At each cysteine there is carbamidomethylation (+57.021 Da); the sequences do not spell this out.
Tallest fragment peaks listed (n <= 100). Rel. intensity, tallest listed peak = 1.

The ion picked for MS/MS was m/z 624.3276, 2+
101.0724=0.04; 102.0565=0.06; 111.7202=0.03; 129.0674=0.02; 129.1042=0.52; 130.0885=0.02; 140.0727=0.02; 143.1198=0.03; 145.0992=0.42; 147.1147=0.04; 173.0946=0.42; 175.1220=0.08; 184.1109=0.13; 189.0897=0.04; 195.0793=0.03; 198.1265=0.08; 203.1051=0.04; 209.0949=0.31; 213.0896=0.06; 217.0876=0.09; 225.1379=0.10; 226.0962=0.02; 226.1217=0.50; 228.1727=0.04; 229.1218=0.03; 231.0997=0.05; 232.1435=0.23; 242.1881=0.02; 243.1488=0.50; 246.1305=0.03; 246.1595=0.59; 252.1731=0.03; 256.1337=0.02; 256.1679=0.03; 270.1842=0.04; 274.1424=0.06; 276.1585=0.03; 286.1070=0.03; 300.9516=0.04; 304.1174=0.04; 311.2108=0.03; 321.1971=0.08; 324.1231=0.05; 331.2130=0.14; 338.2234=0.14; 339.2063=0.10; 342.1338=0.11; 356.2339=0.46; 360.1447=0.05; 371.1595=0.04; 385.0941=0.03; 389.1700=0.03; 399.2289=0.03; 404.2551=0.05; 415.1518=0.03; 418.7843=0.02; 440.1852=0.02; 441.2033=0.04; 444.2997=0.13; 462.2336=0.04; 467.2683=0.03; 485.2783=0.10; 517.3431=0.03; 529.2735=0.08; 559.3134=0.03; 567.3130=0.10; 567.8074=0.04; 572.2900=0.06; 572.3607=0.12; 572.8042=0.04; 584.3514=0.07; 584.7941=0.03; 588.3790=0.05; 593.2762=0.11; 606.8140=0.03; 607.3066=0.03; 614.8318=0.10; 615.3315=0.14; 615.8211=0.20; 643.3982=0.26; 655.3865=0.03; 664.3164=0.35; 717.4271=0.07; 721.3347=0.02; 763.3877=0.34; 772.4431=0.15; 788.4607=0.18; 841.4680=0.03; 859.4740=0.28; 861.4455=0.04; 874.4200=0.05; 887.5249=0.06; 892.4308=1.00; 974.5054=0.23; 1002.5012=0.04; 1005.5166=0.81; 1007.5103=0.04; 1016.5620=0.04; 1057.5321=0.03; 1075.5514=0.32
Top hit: NKIEVAMTDAR, 90%
Molecular formula: C51H90N16O18S
Error: +5.3 ppm
Explained intensity: 50%
Protein: Lactate dehydrogenase (CKN69_07015, A0A7Z8CYU2)
Protein's organism: Carnobacterium divergens
Measured neutral mass: 1246.641 Da
Order taken from the database: T8-D9
Ions assigned:
m/z 102.0565: imm E
m/z 175.1220: y1
m/z 225.1379: b2-H2O
m/z 226.1217: b2-NH3
m/z 229.1218: int. EV
m/z 242.1881: int. KI
m/z 243.1488: b2
m/z 246.1595: y2
m/z 338.2234: b3-H2O
m/z 339.2063: b3-NH3
m/z 356.2339: b3
m/z 462.2336: y4
m/z 467.2683: b4-H2O
m/z 485.2783: b4
m/z 567.3130: y10^2
m/z 584.3514: b5
m/z 593.2762: y5
m/z 615.3315: prec-H2O^2
m/z 615.8211: prec-NH3^2
m/z 655.3865: b6
m/z 664.3164: y6
m/z 763.3877: y7
m/z 874.4200: y8-H2O
m/z 892.4308: y8
m/z 974.5054: a9
m/z 1002.5012: b9
m/z 1005.5166: y9
Further peaks fit a co-eluting peptide: ETEVAEALKEK [z=2] - y1 147.1147, b2 231.0997, y2 276.1585, b3 360.1447, y3 404.2551, y4 517.3431, y5 588.3790, y6 717.4271, y7 788.4607

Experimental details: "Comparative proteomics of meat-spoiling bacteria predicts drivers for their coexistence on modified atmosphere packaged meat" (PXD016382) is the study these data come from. Recorded for this sample: material: bacterial cells; medium: meat simulation medium; time: exponential growth phase. The proteins had been digested by trypsin. The peptide ions were fragmented by HCD; the mass spectrometer was Q Exactive HF-X.